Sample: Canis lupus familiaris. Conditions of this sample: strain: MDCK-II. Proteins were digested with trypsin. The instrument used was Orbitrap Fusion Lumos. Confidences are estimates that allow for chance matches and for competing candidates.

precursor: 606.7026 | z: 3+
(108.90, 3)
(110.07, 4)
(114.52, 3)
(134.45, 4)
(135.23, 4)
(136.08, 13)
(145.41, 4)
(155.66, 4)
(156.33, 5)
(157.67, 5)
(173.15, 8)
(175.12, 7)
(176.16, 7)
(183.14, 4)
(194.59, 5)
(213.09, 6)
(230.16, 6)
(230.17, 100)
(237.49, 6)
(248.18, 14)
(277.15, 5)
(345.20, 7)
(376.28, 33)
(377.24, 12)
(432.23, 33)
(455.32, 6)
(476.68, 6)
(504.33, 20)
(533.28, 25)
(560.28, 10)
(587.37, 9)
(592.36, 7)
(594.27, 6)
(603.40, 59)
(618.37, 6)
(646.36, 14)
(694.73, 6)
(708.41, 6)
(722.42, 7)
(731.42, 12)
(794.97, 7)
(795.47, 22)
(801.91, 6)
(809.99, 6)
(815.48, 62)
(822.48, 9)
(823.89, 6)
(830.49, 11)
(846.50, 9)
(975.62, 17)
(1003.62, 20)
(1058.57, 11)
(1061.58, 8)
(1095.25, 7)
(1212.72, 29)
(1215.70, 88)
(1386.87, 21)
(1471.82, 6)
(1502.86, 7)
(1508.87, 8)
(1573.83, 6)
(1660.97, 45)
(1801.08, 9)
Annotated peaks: 376.28 -> y1 +K[TMT6plex], 504.33 -> y2 +Q, 603.40 -> y3 +V, 815.48 -> y5 +PD, 1386.87 -> y8 +TIK[TMT6plex], 432.23 -> b2 +[TMT6plex]-SD, 533.28 -> b3 +T, 646.36 -> b4 +I, 1003.62 -> b5 +K[TMT6plex], 1215.70 -> b7 +PD, 618.37 -> a4, 975.62 -> a5, 213.09 -> internal-PD, 455.32 -> internal-K[TMT6plex]P, 230.17 -> intact tag
Candidates:
* [TMT6plex]-SDTIK[TMT6plex]PDVQK[TMT6plex] | 0.99
Mods: a TMT 6/10/11-plex tag on the N-terminus, a TMT 6/10/11-plex tag on K5 and a TMT 6/10/11-plex tag on K10; Chemical formula: C72[13C]12H143N16[15N]3O24; Mass error: -0.4 ppm; Intensity explained: 55%; Backbone bonds with an ion: 7 of 9; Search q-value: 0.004; Cleavage: one end was not made by the enzyme; Order not fixed by the main ion series: S1-D2, P6-D7